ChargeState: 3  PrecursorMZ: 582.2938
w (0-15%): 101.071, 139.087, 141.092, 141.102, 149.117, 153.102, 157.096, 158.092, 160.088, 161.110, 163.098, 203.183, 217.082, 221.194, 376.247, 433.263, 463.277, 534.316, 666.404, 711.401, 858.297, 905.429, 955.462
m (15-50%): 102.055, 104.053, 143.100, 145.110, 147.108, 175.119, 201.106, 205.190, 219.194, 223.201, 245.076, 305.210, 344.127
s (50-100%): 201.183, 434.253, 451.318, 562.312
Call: (itraq8)-EQPMDEEMK(itraq8) 99%
Elemental formula: C59[13C]14H121N17[15N]2O25S2; Mass error: -2.1 ppm; Share of listed intensity explained: 47%; Bonds covered: 6 of 8; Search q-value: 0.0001; Species: Acanthochromis polyacanthus; Order taken from the database: P3-M4, E7-M8
Ion assignments:
imm(Q): 101.07
imm(E): 102.06
imm(M): 104.05
whole tag: 305.21
internal PMD: 344.13
b1: 434.25
y1: 451.32
a2: 534.32
b2: 562.31
y3: 711.40
b5: 905.43
y5: 955.46

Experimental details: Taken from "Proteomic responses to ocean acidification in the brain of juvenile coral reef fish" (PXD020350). Sample source (organism): Acanthochromis polyacanthus. Experimental condition: material: whole brain; time: juvenile, 5 weeks old; extract: protein, tryptic peptides, SCX fractionated; mixed channels: control and elevated CO2 (short-term, long-term, inter-generational) for sensitive and tolerant parental phenotypes. Digestion was done with trypsin. Instrument: Q Exactive HF.